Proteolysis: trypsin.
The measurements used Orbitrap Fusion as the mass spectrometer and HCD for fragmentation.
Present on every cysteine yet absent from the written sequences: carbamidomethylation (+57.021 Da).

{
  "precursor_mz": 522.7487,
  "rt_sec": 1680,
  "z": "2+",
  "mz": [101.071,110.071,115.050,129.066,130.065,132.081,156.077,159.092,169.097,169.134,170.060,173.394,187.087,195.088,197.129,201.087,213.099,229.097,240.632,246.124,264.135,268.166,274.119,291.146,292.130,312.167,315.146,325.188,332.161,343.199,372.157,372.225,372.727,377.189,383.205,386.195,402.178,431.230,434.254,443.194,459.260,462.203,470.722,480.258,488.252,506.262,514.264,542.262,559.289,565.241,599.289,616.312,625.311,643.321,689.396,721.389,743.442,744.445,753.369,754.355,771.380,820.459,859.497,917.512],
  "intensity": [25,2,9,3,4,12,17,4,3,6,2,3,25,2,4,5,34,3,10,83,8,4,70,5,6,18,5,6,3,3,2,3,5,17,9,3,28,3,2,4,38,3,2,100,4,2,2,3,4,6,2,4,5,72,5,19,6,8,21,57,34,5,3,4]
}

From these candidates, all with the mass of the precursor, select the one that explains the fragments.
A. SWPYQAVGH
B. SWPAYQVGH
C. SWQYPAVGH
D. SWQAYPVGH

(C)
b and y ions that find a matching peak: 7 for A, 6 for B, 12 for C and 8 for D.

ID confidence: very high, 99%
Ion assignments: 480.26 y5, 246.12 a2, 643.32 y6, 274.12 b2, 754.36 y7-NH3, 213.10 y2, 771.38 y7, 402.18 b3, 101.07 imm(Q), 312.17 y3, 156.08 y1, 240.63 y5++, 383.21 y4, 264.14 internal QY-CO, 565.24 b4, 292.13 internal QY, 325.19 internal PAVG, 315.15 internal WQ, 159.09 imm(W), 268.17 internal PAV, 431.23 internal YPAV, 169.10 internal PA, 332.16 internal YPA, 386.20 y7++, 110.07 imm(H), 195.09 y2-H2O, 470.72 y8-NH3++